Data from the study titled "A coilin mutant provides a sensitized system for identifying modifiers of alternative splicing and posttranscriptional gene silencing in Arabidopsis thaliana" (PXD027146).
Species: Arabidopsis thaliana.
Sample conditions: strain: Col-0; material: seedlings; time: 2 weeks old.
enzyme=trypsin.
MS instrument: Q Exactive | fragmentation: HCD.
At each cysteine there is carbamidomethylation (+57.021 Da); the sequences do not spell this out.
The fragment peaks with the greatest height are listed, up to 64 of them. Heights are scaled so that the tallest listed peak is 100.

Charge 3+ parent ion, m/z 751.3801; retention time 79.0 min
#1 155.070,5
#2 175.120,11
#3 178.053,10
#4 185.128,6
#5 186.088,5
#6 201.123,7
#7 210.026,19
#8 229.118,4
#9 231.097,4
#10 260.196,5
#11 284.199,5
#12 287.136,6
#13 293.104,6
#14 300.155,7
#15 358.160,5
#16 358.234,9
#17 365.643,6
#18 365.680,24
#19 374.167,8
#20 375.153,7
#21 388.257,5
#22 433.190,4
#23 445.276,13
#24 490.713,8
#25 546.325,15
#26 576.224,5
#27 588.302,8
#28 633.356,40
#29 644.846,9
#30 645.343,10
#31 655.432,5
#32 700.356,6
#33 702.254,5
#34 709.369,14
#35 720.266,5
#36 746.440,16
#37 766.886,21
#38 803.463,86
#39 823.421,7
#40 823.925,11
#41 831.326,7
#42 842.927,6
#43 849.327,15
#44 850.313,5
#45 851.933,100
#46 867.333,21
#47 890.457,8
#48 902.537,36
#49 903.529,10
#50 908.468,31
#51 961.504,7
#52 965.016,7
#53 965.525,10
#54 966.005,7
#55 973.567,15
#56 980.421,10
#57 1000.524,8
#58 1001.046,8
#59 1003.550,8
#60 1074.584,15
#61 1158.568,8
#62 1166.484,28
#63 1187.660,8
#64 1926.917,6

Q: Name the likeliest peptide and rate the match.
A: SGETEDTFIADLAVGLSTGQIK [confident, 99%]

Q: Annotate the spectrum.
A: 260.196 [y2+]; 388.257 [y3+]; 445.276 [y4+]; 546.325 [y5+]; 633.356 [y6+]; 746.440 [y7+]; 803.463 [y8+]; 902.537 [y9+]; 973.567 [y10+]; 375.153 [b4+]; 720.266 [b7+]; 867.333 [b8+]; 980.421 [b9+]; 1166.484 [b11+]; 702.254 [b7-H2O+]; 849.327 [b8-H2O+]; 284.199 [int(LAV)]; 287.136 [int(TGQ)]; 300.155 [int(IAD)]; 374.167 [int(STGQ)]
Further peaks fit a co-eluting peptide: YKELQDIIAILGLDELSEEDRLTVAR, charge 4, m/z 751.41; its peaks: 175.120 [y1+]; 890.457 [b7+]; 1003.550 [b8+]; 1074.584 [b9+]; 1187.660 [b10+]